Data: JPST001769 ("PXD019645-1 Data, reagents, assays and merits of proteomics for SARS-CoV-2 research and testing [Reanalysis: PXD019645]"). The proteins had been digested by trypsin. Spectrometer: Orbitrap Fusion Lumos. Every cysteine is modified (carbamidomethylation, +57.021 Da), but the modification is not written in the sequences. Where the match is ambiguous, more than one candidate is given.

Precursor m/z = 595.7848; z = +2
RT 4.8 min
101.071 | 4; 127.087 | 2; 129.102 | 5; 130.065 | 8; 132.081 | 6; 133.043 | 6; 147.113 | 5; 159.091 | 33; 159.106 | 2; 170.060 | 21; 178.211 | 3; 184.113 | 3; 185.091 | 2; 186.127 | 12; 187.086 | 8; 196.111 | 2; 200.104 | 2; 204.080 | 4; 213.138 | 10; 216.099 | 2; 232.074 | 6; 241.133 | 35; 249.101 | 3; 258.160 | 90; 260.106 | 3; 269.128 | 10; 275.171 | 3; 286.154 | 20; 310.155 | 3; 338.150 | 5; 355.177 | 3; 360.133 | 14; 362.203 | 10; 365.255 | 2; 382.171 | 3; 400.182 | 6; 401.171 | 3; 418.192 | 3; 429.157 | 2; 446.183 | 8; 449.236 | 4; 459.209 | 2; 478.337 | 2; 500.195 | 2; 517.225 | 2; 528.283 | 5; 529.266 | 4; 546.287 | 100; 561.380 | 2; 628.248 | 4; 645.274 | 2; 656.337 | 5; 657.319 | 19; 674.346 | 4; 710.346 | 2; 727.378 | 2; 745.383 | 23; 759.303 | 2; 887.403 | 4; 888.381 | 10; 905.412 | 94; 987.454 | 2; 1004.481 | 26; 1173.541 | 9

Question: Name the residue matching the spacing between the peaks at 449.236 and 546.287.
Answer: That is a gap of 97.051, so it matches proline (P) (residue mass 97.053).

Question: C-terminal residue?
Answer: Lysine, i.e. K.

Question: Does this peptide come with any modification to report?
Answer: No modification to report.

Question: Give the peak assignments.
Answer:
imm. Q: 101.071
y1-H2O: 129.102
imm. C(cam): 133.043
y1: 147.113
imm. W: 159.091
internal PS: 185.091
internal AQ: 200.104
internal CA-CO: 204.080
internal SQ: 216.099
internal CA: 232.074
a2: 258.160
internal VC: 260.106
y2: 275.171
b2: 286.154
internal CAQ: 360.133
y3: 362.203
internal QPSS: 400.182
a3: 418.192
b3: 446.183
y4: 449.236
b4: 517.225
y5-NH3: 529.266
y5: 546.287
b5-NH3: 628.248
b5: 645.274
y6-H2O: 656.337
y6-NH3: 657.319
y6: 674.346
y7-H2O: 727.378
y7: 745.383
y8-H2O: 887.403
y8-NH3: 888.381
y8: 905.412
y9-NH3: 987.454
y9: 1004.481

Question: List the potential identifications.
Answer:
* WVCAQPSSQK [0.99]